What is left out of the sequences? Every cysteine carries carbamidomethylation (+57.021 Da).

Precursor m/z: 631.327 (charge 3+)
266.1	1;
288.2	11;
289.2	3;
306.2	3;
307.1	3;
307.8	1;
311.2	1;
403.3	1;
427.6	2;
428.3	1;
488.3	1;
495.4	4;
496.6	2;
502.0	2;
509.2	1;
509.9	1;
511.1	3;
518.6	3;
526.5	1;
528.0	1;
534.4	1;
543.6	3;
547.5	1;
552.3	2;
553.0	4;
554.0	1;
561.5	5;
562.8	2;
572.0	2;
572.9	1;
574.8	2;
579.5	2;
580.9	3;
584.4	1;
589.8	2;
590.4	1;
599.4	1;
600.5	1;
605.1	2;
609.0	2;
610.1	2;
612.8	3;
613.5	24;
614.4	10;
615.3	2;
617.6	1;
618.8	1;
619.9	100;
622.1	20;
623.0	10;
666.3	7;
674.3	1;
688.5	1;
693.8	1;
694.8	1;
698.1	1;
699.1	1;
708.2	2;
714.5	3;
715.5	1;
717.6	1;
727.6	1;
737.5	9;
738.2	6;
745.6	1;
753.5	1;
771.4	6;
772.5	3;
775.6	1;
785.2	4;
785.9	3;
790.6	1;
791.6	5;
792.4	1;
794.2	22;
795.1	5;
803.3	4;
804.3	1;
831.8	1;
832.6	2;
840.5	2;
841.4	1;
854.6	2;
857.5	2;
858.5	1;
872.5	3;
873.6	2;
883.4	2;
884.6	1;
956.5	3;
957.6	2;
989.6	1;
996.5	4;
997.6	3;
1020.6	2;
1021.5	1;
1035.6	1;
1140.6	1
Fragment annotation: 288.2 -> y2+; 518.6 -> y9++; 561.5 -> b9++; 613.5 -> y5+; 614.4 -> y5+ M+1; 714.5 -> y6+; 715.5 -> y6+ M+1; 771.4 -> y7+; 772.5 -> y7+ M+1; 794.2 -> b14-H2O++ or b14-NH3++; 857.5 -> b7+; 858.5 -> b7+ M+1; 872.5 -> y8+
Best hit: QTEQKEIYTGTPIDLR - 0.99
PTMs: none | Molecular formula: C82H134N22O29 | Backbone bonds with an ion: 6 of 15

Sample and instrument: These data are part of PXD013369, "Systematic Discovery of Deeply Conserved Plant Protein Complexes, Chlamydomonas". In terms of species, the sample is from Chlamydomonas reinhardtii. Sample conditions: run type: fraction series; strain: UTEX 2337 (cell wall-less); material: whole cells; extract: nuclear extract (CelLytic PN kit); method: size exclusion fractionation (BioSep-SEC-s4000), Orbitrap Fusion; fraction: 34. Digestion protease: trypsin. MS2 resolution: low (0.5 m/z tolerance).